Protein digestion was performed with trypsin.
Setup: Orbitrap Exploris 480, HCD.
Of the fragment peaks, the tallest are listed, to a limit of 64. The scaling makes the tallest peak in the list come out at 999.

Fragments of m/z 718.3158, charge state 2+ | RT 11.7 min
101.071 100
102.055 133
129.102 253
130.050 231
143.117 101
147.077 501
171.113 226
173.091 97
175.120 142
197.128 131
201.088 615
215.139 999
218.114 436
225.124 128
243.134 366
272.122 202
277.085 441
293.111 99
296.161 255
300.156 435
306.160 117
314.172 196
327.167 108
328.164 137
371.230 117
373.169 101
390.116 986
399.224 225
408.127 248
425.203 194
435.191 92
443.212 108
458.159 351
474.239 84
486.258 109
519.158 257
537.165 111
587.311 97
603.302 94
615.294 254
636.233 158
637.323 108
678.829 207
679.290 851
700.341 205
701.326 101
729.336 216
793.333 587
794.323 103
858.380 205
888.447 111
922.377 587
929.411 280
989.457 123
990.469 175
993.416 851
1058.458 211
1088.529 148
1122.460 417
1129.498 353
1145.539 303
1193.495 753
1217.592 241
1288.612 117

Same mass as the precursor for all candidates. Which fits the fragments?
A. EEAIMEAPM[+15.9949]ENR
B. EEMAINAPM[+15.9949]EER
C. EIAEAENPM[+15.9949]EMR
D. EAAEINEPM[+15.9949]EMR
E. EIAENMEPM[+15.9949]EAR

Candidate C, EIAEAENPM[+15.9949]EMR.

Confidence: 85%
Also possible: EIAEAENPMEM[+15.9949]R (15%)
Annotated peaks, taking the likeliest candidate:
102.06,a1
175.12,y1
215.14,a2
225.12,b2-H2O
243.13,b2
272.12,AEA internal
296.16,b3-H2O
306.16,y2
314.17,b3
390.12,M[+15.9949]EM-H2O internal
408.13,M[+15.9949]EM internal
425.20,b4-H2O
443.21,b4
615.29,y5-CH4SO
679.29,y5
729.34,y6-CH4SO
793.33,y6
858.38,y7-CH4SO
922.38,y7
929.41,y8-CH4SO
993.42,y8
1058.46,y9-CH4SO
1122.46,y9
1129.50,y10-CH4SO
1193.50,y10